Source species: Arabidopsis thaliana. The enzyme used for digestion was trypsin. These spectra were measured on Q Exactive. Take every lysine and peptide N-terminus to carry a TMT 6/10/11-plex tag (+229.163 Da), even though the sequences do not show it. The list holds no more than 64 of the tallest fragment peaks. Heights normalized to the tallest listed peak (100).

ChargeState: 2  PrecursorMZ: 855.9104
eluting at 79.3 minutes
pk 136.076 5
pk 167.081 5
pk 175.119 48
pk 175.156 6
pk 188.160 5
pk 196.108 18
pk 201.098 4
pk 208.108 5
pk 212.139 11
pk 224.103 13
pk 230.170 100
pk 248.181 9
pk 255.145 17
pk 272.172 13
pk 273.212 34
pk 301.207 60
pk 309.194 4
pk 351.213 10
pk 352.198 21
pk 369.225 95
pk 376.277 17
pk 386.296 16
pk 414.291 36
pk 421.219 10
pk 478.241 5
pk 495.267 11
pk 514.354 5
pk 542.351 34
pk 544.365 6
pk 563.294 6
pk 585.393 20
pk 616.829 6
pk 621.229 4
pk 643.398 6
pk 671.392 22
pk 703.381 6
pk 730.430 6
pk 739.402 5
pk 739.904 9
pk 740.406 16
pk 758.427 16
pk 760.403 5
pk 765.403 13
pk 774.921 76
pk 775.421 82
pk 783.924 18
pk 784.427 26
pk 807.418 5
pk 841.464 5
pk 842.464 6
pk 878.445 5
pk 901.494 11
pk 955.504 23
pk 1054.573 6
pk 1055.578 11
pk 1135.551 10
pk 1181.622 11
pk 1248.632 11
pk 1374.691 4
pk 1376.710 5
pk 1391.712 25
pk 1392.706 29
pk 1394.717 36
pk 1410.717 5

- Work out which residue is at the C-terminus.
  Residue: arginine (R).

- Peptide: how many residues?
  13 residues long.

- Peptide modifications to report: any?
  Yes, list oxidation on M6 and phosphorylation on S10.

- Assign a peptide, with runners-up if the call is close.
  ALQESM(+15.99)NVGS(+79.97)PPR
Conf.: 0.98
Lower-ranked matches: none found

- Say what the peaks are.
  230.170 [intact tag] | 369.225 [y3] | 301.207 [b1] | 175.119 [y1] | 414.291 [b2] | 542.351 [b3] | 273.212 [a1] | 955.504 [b7-CH4SO] | 671.392 [b4] | 352.198 [y3-NH3] | 255.145 [y2-NH3] | 386.296 [a2] | 758.427 [b5] | 272.172 [y2] | 495.267 [y5-H3PO4] | 351.213 [y3-H2O] | 643.398 [a4] | 1054.573 [b8-CH4SO] | 730.430 [a5] | 514.354 [a3] | 841.464 [b6-CH4SO]

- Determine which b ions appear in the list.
  b1, b2, b3, b4 and b5.